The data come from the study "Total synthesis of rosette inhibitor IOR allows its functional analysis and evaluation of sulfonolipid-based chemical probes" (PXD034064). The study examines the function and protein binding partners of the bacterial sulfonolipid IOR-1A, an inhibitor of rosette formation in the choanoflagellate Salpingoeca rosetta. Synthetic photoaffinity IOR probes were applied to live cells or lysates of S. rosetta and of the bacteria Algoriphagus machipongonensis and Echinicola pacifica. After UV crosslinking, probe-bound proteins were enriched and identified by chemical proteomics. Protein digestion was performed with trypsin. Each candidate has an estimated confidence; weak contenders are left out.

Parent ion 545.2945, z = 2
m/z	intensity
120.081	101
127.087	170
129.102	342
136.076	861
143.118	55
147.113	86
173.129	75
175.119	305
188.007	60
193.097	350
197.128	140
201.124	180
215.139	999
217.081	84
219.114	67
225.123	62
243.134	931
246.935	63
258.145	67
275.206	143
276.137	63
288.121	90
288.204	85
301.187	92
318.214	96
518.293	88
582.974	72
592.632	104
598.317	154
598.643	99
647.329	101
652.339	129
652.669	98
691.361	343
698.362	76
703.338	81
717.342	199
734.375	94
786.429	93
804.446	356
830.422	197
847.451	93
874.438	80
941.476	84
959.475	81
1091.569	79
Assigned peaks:
y1	147.113
y2	318.214
y4	518.293
y5	647.329
y6	734.375
y7	847.451
b2	243.134
y1-H2O	129.102
y2-NH3	301.187
y6-NH3	717.342
y7-NH3	830.422
y8-NH3	959.475
b2-H2O	225.123
a2	215.139
internal SEA	288.121
What it could be:
- LELSEAEK[Carbamyl]K	90%
Mods: carbamylation on K8
Chemical formula: C46H80N12O18
Monoisotopic mass: 1088.5714 Da
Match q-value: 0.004
From protein: Dynein heavy chain 2 (PTSG_03676, F2U697)
Organism: Salpingoeca rosetta
Order not fixed by the main ion series: L1-E2, A6-E7